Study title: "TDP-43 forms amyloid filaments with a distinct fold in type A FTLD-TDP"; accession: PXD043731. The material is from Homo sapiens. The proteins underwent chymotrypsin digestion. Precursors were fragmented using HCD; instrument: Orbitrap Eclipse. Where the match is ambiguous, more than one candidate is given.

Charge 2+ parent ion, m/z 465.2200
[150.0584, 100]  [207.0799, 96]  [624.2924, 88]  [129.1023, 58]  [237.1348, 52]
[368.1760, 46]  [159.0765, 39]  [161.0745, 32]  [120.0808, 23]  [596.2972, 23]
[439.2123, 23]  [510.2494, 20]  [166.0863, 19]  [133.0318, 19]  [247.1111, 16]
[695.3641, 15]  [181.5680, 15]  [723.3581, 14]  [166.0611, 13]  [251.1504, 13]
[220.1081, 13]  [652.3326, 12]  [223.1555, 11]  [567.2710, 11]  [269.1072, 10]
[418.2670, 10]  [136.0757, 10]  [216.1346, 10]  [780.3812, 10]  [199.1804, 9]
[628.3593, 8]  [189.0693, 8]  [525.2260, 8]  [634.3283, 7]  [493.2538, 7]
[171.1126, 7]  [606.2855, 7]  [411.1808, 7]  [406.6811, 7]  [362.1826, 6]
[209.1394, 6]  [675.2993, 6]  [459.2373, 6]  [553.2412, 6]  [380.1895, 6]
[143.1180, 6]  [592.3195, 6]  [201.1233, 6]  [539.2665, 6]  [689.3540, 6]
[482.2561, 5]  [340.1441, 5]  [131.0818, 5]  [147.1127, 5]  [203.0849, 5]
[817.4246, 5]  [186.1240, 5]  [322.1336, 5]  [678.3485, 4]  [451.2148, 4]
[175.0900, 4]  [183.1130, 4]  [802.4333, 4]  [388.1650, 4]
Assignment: VHMAAGGVGM
P(correct): 0.99
Monoisotopic mass: 928.4259 Da
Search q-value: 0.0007
Protein match: Synaptic vesicle membrane protein VAT-1 homolog (VAT1, Q99536)
Organism: Homo sapiens
Cleavage: one end was not made by the enzyme
Order taken from the database: V1-H2
Fragment assignments:
* 150.0584 = y1
* 175.0900 = int(MA-CO)
* 189.0693 = y2-H2O
* 203.0849 = int(MA)
* 207.0799 = y2
* 209.1394 = a2
* 237.1348 = b2
* 269.1072 = int(HM)
* 340.1441 = int(HMA)
* 362.1826 = b8 2+
* 368.1760 = b3
* 411.1808 = int(HMAA)
* 439.2123 = b4
* 482.2561 = a5
* 510.2494 = b5
* 567.2710 = b6
* 596.2972 = a7
* 606.2855 = b7-H2O
* 624.2924 = b7
* 695.3641 = a8
* 723.3581 = b8
* 780.3812 = b9